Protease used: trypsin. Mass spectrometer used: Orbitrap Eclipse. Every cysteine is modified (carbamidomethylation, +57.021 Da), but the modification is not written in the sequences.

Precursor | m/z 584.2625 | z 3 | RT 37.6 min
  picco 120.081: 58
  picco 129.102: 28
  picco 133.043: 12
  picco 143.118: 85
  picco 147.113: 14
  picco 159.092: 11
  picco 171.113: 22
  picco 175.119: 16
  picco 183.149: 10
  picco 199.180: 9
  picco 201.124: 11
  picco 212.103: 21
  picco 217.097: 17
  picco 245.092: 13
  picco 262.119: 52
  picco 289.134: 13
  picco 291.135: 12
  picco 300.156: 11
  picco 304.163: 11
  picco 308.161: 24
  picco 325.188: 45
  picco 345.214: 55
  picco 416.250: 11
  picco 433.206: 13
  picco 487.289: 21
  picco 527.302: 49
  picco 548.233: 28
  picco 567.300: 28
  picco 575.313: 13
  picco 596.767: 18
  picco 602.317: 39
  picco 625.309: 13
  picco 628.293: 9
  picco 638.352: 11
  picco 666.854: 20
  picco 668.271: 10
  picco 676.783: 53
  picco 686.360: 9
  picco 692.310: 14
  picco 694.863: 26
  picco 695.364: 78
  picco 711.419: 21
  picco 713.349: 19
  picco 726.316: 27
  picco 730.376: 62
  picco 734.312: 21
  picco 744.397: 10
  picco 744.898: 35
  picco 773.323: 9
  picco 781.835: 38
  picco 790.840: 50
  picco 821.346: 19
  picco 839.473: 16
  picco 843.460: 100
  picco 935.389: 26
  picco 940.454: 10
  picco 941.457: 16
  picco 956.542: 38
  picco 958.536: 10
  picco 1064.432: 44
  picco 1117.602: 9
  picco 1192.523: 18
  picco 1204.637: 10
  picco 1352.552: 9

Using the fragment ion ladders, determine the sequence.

Precursor neutral mass is 1749.766 Da (m/z 584.2625, charge state 3+).

y series | from C-terminus | start H2O + H+ (19.018):
y1 175.119: +156.101 = R
y2 304.163: +129.044 = E
y3 433.206: +129.043 = E
y4 548.233: +115.027 = D
y5 734.312: +186.079 = W
y6 821.346: +87.034 = S
y7 935.389: +114.043 = N
y8 1064.432: +129.043 = E
y9 1192.523: +128.091 = K
y10 1352.552: +160.029 = C(+57.02)
Between the last y ion and the whole peptide (MH+): 398.22 = a stretch that the mass alone does not identify

From the N-terminus, the b series, with one proton (1.007) as its origin:
b2 171.113: +170.106 = perhaps A + V, or G + L/I (order unknown)
b3 300.156: +129.043 = E

b 300.156 plus y 1352.552 differs from the neutral mass plus two protons by 99.07 = V

These singly charged ions give only part of the sequence: <gap 170.106>EVCKENSWDEER.

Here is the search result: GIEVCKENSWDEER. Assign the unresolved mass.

GI accounts for the 170.106 gap (calc. 170.106).
The whole peptide comes to 1749.763 Da, against 1749.766 measured.

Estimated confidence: 99%
Peak assignments: 133.043 -> immonium C(cam); 143.118 -> a2; 159.092 -> immonium W; 171.113 -> b2; 175.119 -> y1; 300.156 -> b3; 304.163 -> y2; 433.206 -> y3; 548.233 -> y4; 596.767 -> y9(2+); 668.271 -> y10-17(2+); 676.783 -> y10(2+); 726.316 -> y11(2+); 734.312 -> y5; 781.835 -> y12-18(2+); 790.840 -> y12(2+); 821.346 -> y6; 935.389 -> y7; 1064.432 -> y8; 1192.523 -> y9; 1352.552 -> y10
Likely interfering peptide: NPLLQDAAPTK, charge 2, m/z 584.32; its peaks: 147.113 -> y1; 212.103 -> b2; 325.188 -> b3; 345.214 -> y3; 416.250 -> y4; 487.289 -> y5; 602.317 -> y6; 730.376 -> y7; 843.460 -> y8; 956.542 -> y9